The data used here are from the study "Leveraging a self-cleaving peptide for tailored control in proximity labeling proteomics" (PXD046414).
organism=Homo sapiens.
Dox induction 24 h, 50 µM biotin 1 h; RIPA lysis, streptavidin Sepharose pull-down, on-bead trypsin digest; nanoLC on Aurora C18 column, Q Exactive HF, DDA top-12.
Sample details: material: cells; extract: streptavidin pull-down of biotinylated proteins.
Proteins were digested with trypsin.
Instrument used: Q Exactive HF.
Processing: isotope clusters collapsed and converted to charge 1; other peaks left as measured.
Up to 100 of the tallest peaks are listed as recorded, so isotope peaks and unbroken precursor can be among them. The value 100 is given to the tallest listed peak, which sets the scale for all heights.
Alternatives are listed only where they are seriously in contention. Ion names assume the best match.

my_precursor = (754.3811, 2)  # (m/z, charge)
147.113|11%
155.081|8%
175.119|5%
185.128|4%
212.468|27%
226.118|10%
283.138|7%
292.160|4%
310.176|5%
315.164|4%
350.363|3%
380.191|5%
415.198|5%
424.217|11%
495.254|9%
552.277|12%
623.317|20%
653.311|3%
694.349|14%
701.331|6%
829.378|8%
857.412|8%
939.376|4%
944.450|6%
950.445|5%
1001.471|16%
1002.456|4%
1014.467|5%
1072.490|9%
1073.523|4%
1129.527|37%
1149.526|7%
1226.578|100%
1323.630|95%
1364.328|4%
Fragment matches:
  147.113 y1+
  155.081 internal PG
  185.128 b2+
  226.118 internal PGA
  283.138 internal PGAG
  310.176 y2+
  380.191 internal PPGAG
  424.217 y4+
  495.254 y5+
  552.277 y6+
  623.317 y7+
  653.311 y15-H2O++
  694.349 y8+
  857.412 y9+
  944.450 y10+
  1001.471 y11+
  1072.490 y12+
  1129.527 y13+
  1226.578 y14+
  1323.630 y15+
Peptide matches:
#1 LAPPGAGSYAAGAGGYK - 99%
Monoisotopic mass: 1506.7467 Da | Intensity explained: 80% | Protein match: Proline-rich protein 12 (PRR12, Q9ULL5) | Protein positions: 600-616 | Protein's organism: Homo sapiens | Precursor neutral mass: 1506.748 Da | Termini: one end was not made by the enzyme | Order not fixed by the main ion series: L1-A2